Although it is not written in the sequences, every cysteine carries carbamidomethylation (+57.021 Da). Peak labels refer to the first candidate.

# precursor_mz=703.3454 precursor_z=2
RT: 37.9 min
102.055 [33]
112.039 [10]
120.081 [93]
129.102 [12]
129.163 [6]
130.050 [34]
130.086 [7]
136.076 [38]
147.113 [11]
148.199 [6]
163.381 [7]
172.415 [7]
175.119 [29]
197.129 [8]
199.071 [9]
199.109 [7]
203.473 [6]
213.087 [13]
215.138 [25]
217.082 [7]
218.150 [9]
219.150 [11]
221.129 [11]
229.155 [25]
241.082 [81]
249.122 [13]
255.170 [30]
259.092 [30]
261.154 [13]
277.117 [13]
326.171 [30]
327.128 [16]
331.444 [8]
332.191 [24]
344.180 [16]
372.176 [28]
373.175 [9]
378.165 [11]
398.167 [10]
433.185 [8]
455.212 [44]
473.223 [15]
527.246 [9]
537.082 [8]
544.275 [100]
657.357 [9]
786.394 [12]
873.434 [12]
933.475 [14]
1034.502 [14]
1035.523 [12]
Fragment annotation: 147.11: y1 | 218.15: y2 | 332.19: y3 | 544.28: y5 | 657.36: y6 | 786.39: y7 | 933.48: y8 | 1034.50: y9 | 130.05: b1 | 259.09: b2 | 372.18: b3 | 473.22: b4 | 129.10: y1-H2O | 130.09: y1-NH3 | 527.25: y5-NH3 | 241.08: b2-H2O | 455.21: b4-H2O | 102.06: a1 | 344.18: a3 | 197.13: IT-H2O internal | 213.09: PD internal | 215.14: IT internal | 221.13: TF-CO internal | 249.12: TF internal | 277.12: FE internal | 326.17: LPD internal | 327.13: PDN internal | 378.17: TFE internal | 398.17: PDNA internal | 120.08: immonium F
Leading candidate: (+42.01)-SEITFELPDNAK (prob. 0.99)
Molecular formula: C62H96N14O23
Calculated mass: 1404.6773 Da
Mass error: -0.7 ppm
Explained intensity: 73%
Cleavages seen: 10 of 11
Organism: Homo sapiens
Precursor neutral mass: 1404.676 Da
Stretches of unproven order: P8-D9

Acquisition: The sample analysed here came from Homo sapiens. The sample: run type: fraction series; material: post-mortem brain tissue; clinical group: dementia; fraction: ERLIC fraction 15. Precursors were fragmented using HCD.